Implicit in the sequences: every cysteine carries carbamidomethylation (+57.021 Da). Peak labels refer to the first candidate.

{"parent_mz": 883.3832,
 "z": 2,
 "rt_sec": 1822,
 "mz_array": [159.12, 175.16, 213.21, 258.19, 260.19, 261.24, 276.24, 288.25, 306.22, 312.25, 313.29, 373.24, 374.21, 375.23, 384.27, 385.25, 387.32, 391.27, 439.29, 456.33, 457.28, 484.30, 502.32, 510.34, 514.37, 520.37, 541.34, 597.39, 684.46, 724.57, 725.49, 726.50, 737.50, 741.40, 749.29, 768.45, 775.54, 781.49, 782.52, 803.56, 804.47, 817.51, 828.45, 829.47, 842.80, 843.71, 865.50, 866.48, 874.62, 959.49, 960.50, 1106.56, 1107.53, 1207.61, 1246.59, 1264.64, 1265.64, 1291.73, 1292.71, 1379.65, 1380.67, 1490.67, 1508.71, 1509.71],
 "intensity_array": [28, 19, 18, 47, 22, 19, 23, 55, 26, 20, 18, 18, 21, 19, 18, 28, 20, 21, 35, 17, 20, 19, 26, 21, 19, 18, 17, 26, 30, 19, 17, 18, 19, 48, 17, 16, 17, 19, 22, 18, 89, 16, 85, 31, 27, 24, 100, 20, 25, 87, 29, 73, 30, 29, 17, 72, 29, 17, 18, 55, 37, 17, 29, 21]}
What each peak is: 276.24 is y2 +EK, 439.29 is y3 +Y, 510.34 is y4 +A, 597.39 is y5 +S, 684.46 is y6 +S, 741.40 is y7 +G, 828.45 is y8 +S, 959.49 is y9 +M, 1106.56 is y10 +F, 1207.61 is y11 +T, 1264.64 is y12 +G, 1379.65 is y13 +D, 1508.71 is y14 +E, 804.47 is y15^2 +V, 159.12 is b2 +TG, 258.19 is b3 +V, 387.32 is b4 +E, 502.32 is b5 +D, 1490.67 is b15, 1246.59 is y12-H2O, 484.30 is b5-H2O, 541.34 is b6-H2O, 874.62 is precursor-H2O^2, 829.47 is y8 M+1, 960.50 is y9 M+1, 1107.53 is y10 M+1, 1265.64 is y12 M+1, 1380.67 is y13 M+1, 1509.71 is y14 M+1
Assignment: TGVEDGTFMSGSSAYEK (confident)
Modifications: none | Formula: C74H112N18O30S | Calculated monoisotopic mass: 1764.7512 Da | Error: +0.3 ppm | Backbone bonds with an ion: 14 of 16 | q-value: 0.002 | Precursor neutral mass: 1764.752 Da | Residues whose order the peaks leave open: T1-G2, E16-K17

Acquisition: Digest: trypsin. The instrument was Orbitrap Fusion Lumos, and the fragmentation method was HCD. Fragment tolerance: 0.5 m/z.